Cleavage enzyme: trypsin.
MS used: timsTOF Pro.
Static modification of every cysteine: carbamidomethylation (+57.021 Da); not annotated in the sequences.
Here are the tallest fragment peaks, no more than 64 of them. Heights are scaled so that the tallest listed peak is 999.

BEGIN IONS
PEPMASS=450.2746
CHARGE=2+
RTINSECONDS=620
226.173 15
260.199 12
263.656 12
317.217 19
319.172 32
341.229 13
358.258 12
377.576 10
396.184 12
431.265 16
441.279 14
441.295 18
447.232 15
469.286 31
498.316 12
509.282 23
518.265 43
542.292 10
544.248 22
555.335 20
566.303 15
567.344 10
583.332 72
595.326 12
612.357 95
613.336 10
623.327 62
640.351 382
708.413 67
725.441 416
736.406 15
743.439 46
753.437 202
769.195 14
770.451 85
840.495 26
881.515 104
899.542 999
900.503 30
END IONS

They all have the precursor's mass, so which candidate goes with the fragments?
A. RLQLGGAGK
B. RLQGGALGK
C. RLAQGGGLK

Answer: C
Matched b and y ion counts: 2 for A, 4 for B and 10 for C.

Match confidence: 0.99
Matched peaks: 260.199 is y2, 263.656 is b5²⁺, 317.217 is y3, 341.229 is b3, 431.265 is y5, 441.295 is a4, 469.286 is b4, 509.282 is b5-NH3, 542.292 is y6-NH3, 555.335 is a6, 566.303 is b6-NH3, 583.332 is b6, 612.357 is a7, 613.336 is y7-NH3, 623.327 is b7-NH3, 640.351 is b7, 725.441 is a8, 736.406 is b8-NH3, 743.439 is y8, 753.437 is b8, 899.542 is prec